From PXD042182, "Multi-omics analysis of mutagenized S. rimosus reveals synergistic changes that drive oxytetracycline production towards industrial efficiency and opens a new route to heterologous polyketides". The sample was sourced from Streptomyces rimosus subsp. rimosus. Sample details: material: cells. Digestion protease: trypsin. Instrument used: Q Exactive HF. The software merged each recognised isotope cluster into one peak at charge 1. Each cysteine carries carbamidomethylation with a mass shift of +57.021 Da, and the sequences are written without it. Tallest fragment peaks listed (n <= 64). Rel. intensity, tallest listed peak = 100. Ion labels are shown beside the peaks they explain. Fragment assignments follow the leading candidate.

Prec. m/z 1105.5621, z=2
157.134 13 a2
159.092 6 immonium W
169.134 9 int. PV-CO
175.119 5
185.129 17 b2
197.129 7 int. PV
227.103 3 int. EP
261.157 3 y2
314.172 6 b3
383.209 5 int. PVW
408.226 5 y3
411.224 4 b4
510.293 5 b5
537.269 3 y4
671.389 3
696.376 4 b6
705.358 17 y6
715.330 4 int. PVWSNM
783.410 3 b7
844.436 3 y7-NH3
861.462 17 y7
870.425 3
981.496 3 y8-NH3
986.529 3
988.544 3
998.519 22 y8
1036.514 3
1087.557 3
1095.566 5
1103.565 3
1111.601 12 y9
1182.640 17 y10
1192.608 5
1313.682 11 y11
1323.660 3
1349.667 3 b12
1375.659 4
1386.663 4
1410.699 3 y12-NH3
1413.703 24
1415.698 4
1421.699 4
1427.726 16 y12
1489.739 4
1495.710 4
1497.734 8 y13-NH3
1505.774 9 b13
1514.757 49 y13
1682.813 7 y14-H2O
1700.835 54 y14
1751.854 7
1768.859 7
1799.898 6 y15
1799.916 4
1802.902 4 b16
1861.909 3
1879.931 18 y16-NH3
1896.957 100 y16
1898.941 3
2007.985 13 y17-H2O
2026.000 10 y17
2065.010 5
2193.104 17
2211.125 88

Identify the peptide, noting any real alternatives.
ALEPVWSNMALHRPAEFNK (99%)